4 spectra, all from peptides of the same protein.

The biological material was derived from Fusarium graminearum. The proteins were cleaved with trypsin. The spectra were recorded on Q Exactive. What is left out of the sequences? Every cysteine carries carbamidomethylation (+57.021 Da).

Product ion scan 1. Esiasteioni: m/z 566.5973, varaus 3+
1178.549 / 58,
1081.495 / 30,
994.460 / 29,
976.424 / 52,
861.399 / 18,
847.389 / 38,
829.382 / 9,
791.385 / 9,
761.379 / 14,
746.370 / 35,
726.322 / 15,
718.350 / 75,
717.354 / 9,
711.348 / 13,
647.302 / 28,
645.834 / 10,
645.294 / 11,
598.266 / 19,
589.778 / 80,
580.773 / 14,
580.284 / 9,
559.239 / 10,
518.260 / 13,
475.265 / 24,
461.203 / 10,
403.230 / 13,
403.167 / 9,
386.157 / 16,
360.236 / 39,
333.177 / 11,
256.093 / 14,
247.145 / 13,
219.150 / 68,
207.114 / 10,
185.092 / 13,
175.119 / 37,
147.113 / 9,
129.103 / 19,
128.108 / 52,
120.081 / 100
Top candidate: VFGSEPSFEGADDGKR, probability 0.99
Assignments: F immonium at 120.081 | y11++ at 589.778 | y7 at 718.350 | a2 at 219.150 | y11 at 1178.549 | y3 at 360.236 | y8 at 847.389 | y1 at 175.119 | y10 at 1081.495 | y9 at 994.460 | y4 at 475.265 | y14++ at 726.322 | y11-H2O++ at 580.773 | internal PS at 185.092 | b2 at 247.145 | y12-H2O++ at 645.294 | internal EPSF at 461.203 | y8-H2O at 829.382

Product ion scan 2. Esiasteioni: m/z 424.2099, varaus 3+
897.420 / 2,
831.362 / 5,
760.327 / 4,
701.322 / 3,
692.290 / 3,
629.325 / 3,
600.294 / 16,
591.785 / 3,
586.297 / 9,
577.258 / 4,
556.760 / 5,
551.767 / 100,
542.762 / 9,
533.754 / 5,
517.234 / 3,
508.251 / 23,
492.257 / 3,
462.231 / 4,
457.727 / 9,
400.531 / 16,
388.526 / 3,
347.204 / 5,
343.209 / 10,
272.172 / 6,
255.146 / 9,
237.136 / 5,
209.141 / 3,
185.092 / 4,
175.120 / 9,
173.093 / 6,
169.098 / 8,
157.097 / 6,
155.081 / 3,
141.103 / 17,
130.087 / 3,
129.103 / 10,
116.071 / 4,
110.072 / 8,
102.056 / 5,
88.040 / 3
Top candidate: APSTGRDNEAPR, probability 0.99
Assignments: y10++ at 551.767 | y9++ at 508.251 | a2 at 141.103 | y11++ at 600.294 | y11+++ at 400.531 | y3 at 343.209 | y5 at 586.297 | y2-NH3 at 255.146 | y10-H2O++ at 542.762 | y1 at 175.120 | y8++ at 457.727 | b2 at 169.098 | internal PS-CO at 157.097 | y2 at 272.172 | E immonium at 102.056 | internal PS at 185.092 | y6 at 701.322 | y11-NH3++ at 591.785 | D immonium at 88.040 | y8-NH3 at 897.420
Likely interfering peptide: HVATTADDDATR, charge 3, m/z 424.86; its peaks: b2 at 237.136 | y3 at 347.204 | y4 at 462.231 | y5 at 577.258 | y6 at 692.290

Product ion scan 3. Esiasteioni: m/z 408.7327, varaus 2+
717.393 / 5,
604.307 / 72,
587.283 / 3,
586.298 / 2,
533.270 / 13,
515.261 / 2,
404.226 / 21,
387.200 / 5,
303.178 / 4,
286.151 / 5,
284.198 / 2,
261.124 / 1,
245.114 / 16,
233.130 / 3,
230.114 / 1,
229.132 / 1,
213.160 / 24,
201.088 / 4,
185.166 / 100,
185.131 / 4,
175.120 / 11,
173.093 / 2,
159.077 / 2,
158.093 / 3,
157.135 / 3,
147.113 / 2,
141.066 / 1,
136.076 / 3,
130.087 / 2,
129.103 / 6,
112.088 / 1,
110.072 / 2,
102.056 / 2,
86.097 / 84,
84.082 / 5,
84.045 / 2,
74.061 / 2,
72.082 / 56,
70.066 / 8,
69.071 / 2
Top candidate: VIAETGAR, probability 0.99
Assignments: a2 at 185.166 | L/I immonium at 86.097 | y6 at 604.307 | V immonium at 72.082 | b2 at 213.160 | y4 at 404.226 | y5 at 533.270 | y1 at 175.120 | y7 at 717.393 | y4-NH3 at 387.200 | y3-NH3 at 286.151 | internal AE at 201.088 | y3 at 303.178 | internal IA at 185.131 | y1-NH3 at 158.093 | internal IA-CO at 157.135 | y6-NH3 at 587.283 | b3 at 284.198 | internal AE-CO at 173.093 | y5-H2O at 515.261 | E immonium at 102.056 | y6-H2O at 586.298 | internal TG at 159.077 | E-H2O immonium at 84.045 | T immonium at 74.061 | internal TG-H2O at 141.066 | internal TGA at 230.114 | R-NH3 immonium at 112.088 | y2-NH3 at 229.132

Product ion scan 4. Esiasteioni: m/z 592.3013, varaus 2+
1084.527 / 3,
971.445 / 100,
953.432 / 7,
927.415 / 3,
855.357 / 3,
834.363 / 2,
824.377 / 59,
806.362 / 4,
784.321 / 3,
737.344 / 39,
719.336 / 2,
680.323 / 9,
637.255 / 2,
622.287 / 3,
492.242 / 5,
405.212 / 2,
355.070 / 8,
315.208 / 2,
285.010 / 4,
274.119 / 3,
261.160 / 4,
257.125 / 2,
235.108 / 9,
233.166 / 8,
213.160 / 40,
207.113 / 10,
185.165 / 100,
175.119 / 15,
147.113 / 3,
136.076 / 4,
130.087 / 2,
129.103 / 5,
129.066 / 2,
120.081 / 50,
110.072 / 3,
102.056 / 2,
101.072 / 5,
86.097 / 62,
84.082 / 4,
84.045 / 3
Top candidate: VIFSGSTSTER, probability 0.99
Assignments: y9 at 971.445 | a2 at 185.165 | L/I immonium at 86.097 | y8 at 824.377 | F immonium at 120.081 | b2 at 213.160 | y7 at 737.344 | y1 at 175.119 | internal FS-CO at 207.113 | y6 at 680.323 | internal FS at 235.108 | internal IF-CO at 233.166 | y9-H2O at 953.432 | y4 at 492.242 | y8-H2O at 806.362 | internal IF at 261.160 | y10 at 1084.527 | E-H2O immonium at 84.045 | E immonium at 102.056 | y7-H2O at 719.336 | y3 at 405.212
Likely interfering peptide: AGQAAFGNMCR, charge 2, m/z 591.76; its peaks: b2 at 129.066 | b3 at 257.125 | y5 at 637.255 | y6 at 784.321 | y7 at 855.357

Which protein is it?
Tryptophan synthase beta chain-like PALP domain-containing protein (FUG_LOCUS35182, A0A2H3FTP3, Gibberella zeae).

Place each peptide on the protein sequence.
VIFSGSTSTER (154-164), VIAETGAR (171-178), APSTGRDNEAPR (222-233), VFGSEPSFEGADDGKR (268-283).

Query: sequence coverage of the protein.
47 of 398 residues (12%).